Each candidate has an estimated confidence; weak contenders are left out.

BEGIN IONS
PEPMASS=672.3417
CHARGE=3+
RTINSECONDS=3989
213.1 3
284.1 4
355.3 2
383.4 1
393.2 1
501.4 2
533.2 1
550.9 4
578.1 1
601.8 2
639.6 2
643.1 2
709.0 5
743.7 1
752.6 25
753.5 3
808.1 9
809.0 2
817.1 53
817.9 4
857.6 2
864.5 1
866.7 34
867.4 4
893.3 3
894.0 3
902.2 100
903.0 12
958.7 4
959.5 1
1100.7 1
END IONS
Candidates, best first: {"VLAVESNSDVHDQIDFVK": "firm, 99%"}
Formula: C88H139N23O31 | Monoisotopic mass: 2014.0007 Da | Precursor error: +1.3 ppm | Explained intensity: 83% | Bonds covered: 7 of 17 | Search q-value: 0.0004 | Protein: Thiol peroxidase, putative (tpx, Q601B9) | Observed mass: 2014.003 Da | Order not fixed by the main ion series: N7-D9, V10-K18
Ion assignments: y16 2+ = 902.2, y14 2+ = 817.1, y15 2+ = 866.7, y13 2+ = 752.6, y14-H2O 2+ = 808.1, y12 2+ = 709.0, b3 = 284.1, y9 2+ = 550.9, y17 2+ = 958.7, b2 = 213.1, y17 3+ = 639.6

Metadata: Species listed for the study: Mesomycoplasma hyopneumoniae 232 and Mycoplasma feriruminatoris. Experimental condition: strain: 232; material: cells; medium: Hayflick medium without glucose with 0.5% sodium pyruvate; time: 48 h growth. Digestion: trypsin. MS/MS on LTQ Orbitrap Velos, fragmentation by CID. Fragment m/z values are accurate only to about 0.5.